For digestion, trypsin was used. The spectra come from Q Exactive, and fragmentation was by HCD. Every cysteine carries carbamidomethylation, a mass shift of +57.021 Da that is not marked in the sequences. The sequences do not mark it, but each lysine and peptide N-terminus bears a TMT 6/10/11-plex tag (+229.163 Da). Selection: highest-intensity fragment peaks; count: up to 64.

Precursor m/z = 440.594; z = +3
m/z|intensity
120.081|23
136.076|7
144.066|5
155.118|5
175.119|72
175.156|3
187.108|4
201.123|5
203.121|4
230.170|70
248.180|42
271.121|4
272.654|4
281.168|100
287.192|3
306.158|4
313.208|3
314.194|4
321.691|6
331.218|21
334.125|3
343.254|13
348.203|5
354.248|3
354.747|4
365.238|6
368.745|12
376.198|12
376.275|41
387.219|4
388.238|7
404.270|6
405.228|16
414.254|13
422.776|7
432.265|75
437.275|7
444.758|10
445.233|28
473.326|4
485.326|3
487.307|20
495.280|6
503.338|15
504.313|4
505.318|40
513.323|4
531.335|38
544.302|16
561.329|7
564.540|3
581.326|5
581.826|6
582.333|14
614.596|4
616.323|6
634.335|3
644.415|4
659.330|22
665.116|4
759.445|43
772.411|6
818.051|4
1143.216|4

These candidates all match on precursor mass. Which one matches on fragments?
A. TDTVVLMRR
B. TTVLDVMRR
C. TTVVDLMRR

The answer is B. Totals of matched b and y ions: 3 for A, 10 for B and 6 for C.

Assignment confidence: 99%
Fragment annotation: 175.119 y1, 201.123 internal TV, 230.170 cleaved tag, 272.654 y4-NH3²⁺, 281.168 y4²⁺, 313.208 y2-H2O, 314.194 y2-NH3, 331.218 b1, 387.219 internal VMR, 404.270 a2, 414.254 b2-H2O, 432.265 b2, 444.758 y7²⁺, 445.233 y3-NH3, 495.280 y8²⁺, 503.338 a3, 513.323 b3-H2O, 531.335 b3, 544.302 y4-NH3, 561.329 y4, 644.415 b4, 659.330 y5-NH3, 759.445 b5, 772.411 y6-NH3